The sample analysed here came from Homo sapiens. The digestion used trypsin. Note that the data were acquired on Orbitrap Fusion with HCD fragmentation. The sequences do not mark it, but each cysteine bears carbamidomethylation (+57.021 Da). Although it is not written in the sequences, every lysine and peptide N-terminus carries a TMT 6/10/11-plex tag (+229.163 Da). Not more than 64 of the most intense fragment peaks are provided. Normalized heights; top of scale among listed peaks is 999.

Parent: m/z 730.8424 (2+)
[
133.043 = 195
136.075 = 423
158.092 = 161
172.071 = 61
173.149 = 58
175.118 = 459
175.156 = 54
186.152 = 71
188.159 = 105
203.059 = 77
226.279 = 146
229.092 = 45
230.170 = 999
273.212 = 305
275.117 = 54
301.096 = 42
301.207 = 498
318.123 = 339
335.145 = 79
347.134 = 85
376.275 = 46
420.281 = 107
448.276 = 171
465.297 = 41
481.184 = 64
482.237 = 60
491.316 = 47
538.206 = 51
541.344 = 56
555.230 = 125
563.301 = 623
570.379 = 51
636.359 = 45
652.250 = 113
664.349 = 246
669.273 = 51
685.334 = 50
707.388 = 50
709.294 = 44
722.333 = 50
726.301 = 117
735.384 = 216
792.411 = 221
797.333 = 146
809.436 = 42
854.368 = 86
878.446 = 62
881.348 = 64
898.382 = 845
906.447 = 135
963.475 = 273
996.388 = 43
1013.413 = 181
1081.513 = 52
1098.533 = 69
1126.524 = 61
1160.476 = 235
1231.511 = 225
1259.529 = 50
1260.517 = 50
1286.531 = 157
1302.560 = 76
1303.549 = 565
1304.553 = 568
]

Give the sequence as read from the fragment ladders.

Charge 2+ and m/z 730.8424 put the neutral mass of the precursor at 1459.670 Da.

y series, C-terminal residue first, counted from water plus a proton (19.018):
y1 175.118: +156.100 = R
y2 335.145: +160.027 = C(+57.02)
y4 555.230: +220.085 = possibly G + Y
y5 669.273: +114.043 = N
y6 726.301: +57.028 = G
y7 797.333: +71.032 = A
y8 898.382: +101.049 = T
y9 1013.413: +115.031 = D
y10 1160.476: +147.063 = F
Last y ion to MH+: 300.20 = A with the terminal +229.16

b series, N-terminal end first, starting from the mass of a proton (1.007):
b1 301.207: +300.200 = A with the terminal +229.16
b2 448.276: +147.069 = F
b3 563.301: +115.025 = D
b4 664.349: +101.048 = T
b5 735.384: +71.035 = A
b6 792.411: +57.027 = G
b7 906.447: +114.036 = N
b8 963.475: +57.028 = G
b9 1126.524: +163.049 = Y
MH+ less water exceeds the last b ion by 316.14, corresponding to possibly C(+57.02) + R

The matching sequence is AFDTAGNGYCR, which has a calculated mass of 1459.672 Da.

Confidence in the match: 0.99
What each peak is:
133.043 imm C(cam)
136.075 imm Y
158.092 y1-NH3
172.071 internal-GN
175.118 y1
229.092 internal-GNG
230.170 whole tag
273.212 a1
301.207 b1
318.123 y2-NH3
335.145 y2
420.281 a2
448.276 b2
481.184 y3-NH3
538.206 y4-NH3
555.230 y4
563.301 b3
652.250 y5-NH3
664.349 b4
669.273 y5
707.388 a5
722.333 p-NH3 2+
726.301 y6
735.384 b5
792.411 b6
797.333 y7
881.348 y8-NH3
898.382 y8
906.447 b7
963.475 b8
996.388 y9-NH3
1013.413 y9
1098.533 a9
1126.524 b9
1160.476 y10